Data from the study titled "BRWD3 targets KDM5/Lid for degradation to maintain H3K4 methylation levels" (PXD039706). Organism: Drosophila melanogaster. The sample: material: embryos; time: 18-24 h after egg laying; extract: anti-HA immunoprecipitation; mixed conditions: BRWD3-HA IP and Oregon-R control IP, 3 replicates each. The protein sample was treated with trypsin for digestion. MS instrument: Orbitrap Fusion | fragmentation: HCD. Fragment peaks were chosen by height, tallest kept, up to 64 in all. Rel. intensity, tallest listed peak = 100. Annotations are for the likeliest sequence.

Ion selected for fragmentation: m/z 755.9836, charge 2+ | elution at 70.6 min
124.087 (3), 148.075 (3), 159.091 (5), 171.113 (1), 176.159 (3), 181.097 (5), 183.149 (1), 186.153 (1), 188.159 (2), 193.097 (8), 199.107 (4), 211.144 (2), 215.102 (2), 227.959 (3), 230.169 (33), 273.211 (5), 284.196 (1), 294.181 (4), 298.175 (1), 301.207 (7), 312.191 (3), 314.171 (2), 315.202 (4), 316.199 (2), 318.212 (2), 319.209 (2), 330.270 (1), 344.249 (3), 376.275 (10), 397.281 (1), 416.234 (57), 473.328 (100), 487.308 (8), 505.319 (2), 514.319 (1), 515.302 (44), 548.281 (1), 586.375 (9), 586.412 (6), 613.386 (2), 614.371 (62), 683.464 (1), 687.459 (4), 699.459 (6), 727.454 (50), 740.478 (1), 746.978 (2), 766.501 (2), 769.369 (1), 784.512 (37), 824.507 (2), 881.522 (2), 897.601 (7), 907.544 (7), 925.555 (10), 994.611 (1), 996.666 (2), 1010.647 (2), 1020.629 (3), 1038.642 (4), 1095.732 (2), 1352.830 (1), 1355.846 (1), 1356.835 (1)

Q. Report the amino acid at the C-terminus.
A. K, that is, lysine.

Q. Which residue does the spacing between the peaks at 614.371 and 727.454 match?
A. Between the peaks lies a gap of 113.083, matching leucine or isoleucine (L/I), for which the residue mass is 113.084.

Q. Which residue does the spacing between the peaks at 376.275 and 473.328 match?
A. Difference 97.053, in line with proline (P) (residue mass 97.053).

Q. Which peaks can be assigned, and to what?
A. 376.275 (y1); 473.328 (y2); 586.412 (y3); 687.459 (y4); 784.512 (y5); 897.601 (y6); 996.666 (y7); 1095.732 (y8); 301.207 (b1); 416.234 (b2); 515.302 (b3); 614.371 (b4); 727.454 (b5); 824.507 (b6); 925.555 (b7); 1038.642 (b8); 766.501 (y5-18); 907.544 (b7-18); 1020.629 (b8-18); 273.211 (a1); 487.308 (a3); 586.375 (a4); 699.459 (a5); 1010.647 (a8); 746.978 (p-18^2); 171.113 (int PT-28); 181.097 (int PT-18); 183.149 (int LP-28); 199.107 (int PT); 211.144 (int LP); 215.102 (int DV); 294.181 (int LPT-18); 312.191 (int LPT); 314.171 (int DVV); 230.169 (whole tag)

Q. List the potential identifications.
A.
#1 [+229.1629]-ADVVLPTIPK[+229.1629]: 0.99

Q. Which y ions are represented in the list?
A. y1, y2, y3, y4, y5, y6, y7 and y8.

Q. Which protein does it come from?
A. Coatomer subunit beta' (beta'COP, O62621), residues 608 to 617.